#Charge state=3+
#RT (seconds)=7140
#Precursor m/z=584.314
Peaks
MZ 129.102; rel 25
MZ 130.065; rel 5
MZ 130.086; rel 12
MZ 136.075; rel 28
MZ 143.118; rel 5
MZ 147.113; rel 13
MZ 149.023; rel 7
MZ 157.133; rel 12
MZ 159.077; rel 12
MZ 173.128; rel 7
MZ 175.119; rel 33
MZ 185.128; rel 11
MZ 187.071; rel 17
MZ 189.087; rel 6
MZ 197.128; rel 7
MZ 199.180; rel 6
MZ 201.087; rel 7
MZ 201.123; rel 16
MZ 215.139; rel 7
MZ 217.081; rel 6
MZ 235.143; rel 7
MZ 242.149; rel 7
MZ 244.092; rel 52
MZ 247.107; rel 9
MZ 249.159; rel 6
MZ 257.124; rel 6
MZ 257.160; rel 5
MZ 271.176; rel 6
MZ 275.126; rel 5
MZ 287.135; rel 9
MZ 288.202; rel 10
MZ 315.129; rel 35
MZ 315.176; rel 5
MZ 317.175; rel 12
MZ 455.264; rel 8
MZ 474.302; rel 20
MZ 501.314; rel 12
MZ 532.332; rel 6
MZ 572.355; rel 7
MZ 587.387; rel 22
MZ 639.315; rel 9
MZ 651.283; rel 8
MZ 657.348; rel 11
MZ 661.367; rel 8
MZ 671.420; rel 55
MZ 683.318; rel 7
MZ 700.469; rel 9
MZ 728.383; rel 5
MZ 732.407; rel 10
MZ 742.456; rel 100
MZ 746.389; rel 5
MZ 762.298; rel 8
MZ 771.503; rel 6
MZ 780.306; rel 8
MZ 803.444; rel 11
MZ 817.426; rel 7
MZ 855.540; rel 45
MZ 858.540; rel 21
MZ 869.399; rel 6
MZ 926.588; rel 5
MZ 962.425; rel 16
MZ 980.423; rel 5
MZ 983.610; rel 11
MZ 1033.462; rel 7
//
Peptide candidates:
* SEMHGHTLSALLSIVR 99%
Theoretical neutral mass: 1749.9196 Da
Matched intensity: 18%
Cleavages seen: 8 of 15
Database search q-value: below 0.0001
Protein: Annexin (G4VI66)
Precursor neutral mass: 1749.920 Da
Residues the ladder does not order: S1-E2, M3-T7, S13-V15
Peak assignments: 175.12: y1 | 189.09: a2 | 217.08: b2 | 257.16: y2-NH3 | 474.30: y4 | 587.39: y5 | 639.32: b12^2+ | 700.47: y6 | 762.30: b7-H2O | 771.50: y7 | 780.31: b7 | 858.54: y8 | 980.42: b9

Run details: The specimen is from Schistosoma mansoni. Sample conditions: material: male head; time: adult, 45 days after mouse infection; sex: male. The protease here was trypsin.